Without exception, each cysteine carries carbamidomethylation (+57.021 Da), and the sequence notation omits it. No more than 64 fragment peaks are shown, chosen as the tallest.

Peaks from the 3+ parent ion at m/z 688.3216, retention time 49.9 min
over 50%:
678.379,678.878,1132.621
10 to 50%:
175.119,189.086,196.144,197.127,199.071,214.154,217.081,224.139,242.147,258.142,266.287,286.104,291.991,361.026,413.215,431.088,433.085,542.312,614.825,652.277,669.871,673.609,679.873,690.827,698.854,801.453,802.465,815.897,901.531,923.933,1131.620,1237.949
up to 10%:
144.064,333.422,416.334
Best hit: DTSESFPACKNDIHSLNK [0.60]
Neutral mass: 2061.943 Da
Fragment ions: 698.85 (y12++); 815.90 (y14++); 923.93 (y16++); 217.08 (b2); 199.07 (b2-H2O); 286.10 (b3-H2O); 189.09 (a2)

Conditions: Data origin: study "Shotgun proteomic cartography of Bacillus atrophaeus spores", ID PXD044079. organism=Bacillus atrophaeus ATCC 9372. Spore proteins briefly migrated on SDS-PAGE, excised as a single band, trypsin digested, and analysed by LC-MS/MS on a Q Exactive HF. Sample conditions: strain: ATCC 9372; material: spores; extract: SDS-PAGE single band, trypsin digest. Cleavage enzyme: trypsin. MS used: Q Exactive HF.